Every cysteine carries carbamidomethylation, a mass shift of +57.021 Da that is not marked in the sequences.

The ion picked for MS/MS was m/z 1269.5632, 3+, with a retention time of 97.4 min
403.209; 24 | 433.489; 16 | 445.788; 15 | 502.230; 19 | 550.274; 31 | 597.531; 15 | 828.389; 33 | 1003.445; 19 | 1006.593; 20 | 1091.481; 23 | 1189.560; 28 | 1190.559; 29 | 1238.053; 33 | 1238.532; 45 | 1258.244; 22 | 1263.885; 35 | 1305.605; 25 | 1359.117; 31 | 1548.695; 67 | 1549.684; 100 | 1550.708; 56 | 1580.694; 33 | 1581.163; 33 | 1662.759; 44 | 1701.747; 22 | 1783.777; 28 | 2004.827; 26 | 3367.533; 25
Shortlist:
* QIYDQGGEEALQGGGGGGEGFHNPFDVFDMFFGGGGR	90%
Theoretical neutral mass: 3805.6492 Da
Precursor error: +4.9 ppm
Backbone bonds with an ion: 10 of 36
Precursor neutral mass: 3805.668 Da
Residues the ladder does not order: Q1-Y3, D4-A10, L11-Q12, G13-H22, P24-D26, F28-D29, M30-F31, G33-R37
Annotation:
1548.695 → y14+
1662.759 → y15+
1263.885 → precursor-NH3+++
1238.053 → y25++
828.389 → y8+
1359.117 → b27++
550.274 → y6+
1190.559 → y11+ M+1
1189.560 → y11+
403.209 → y5+
1091.481 → b10+
1701.747 → y34++
502.230 → b4-H2O+

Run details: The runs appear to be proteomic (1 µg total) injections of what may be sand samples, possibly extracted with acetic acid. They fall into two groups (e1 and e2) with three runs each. Proteins were subjected to digestion with trypsin. Fragmentation technique: HCD.